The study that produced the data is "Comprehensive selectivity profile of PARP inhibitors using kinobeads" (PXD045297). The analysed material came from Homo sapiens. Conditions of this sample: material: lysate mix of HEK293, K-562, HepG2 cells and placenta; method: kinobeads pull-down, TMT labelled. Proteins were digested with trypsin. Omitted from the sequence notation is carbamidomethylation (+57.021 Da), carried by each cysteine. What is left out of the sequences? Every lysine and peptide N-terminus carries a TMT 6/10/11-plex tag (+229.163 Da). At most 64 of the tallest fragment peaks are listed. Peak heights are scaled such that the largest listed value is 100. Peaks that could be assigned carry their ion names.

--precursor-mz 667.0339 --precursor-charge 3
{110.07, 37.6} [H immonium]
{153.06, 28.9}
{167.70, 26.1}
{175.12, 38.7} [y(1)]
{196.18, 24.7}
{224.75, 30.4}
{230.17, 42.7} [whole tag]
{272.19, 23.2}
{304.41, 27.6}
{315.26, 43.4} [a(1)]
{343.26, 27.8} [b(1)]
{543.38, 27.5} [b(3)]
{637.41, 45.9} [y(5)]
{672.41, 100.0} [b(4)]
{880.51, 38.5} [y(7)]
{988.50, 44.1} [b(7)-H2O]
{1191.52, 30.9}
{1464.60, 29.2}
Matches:
* LSLESCSLQDVLLHR	0.90
Modifications: only the fixed ones; Error: +1.4 ppm; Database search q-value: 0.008; Source protein: Dual serine/threonine and tyrosine protein kinase (DSTYK, Q6XUX3); Protein's organism: Homo sapiens; Precursor neutral mass: 1998.080 Da